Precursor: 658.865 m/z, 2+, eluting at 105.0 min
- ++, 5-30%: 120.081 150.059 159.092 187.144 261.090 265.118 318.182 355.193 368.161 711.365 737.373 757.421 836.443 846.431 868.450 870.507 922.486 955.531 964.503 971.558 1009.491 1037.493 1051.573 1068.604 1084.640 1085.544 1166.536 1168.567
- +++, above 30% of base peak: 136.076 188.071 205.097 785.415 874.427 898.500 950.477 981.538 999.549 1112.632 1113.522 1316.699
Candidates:
1. ITREEGVLTLW | fairly high, 90%
Modified residues: none
Formula: C60H97N15O18
Explained intensity: 40%
Organism: Homo sapiens
Neutral mass: 1315.715 Da
Residues the ladder does not order: I1-V7
Annotated peaks: b9-H2O 981.538, b9 999.549, b10 1112.632, y1 205.097, b8 898.500, b7 785.415, a10 1084.640, y2 318.182, a2 187.144, a7 757.421, immonium W 159.092, a8 870.507, a9 971.558

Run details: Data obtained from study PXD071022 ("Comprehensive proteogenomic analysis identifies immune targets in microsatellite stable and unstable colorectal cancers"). Taxonomy: Homo sapiens. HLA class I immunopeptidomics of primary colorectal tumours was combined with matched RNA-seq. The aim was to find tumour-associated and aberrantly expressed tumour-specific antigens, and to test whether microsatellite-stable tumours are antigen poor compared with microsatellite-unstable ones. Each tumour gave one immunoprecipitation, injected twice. The sample: material: primary tumor tissue (colon); clinical group: colorectal adenocarcinoma; extract: HLA class I peptides (W6/32 immunoprecipitation). The peptides were measured without protease digestion. Data acquired on Orbitrap Ascend.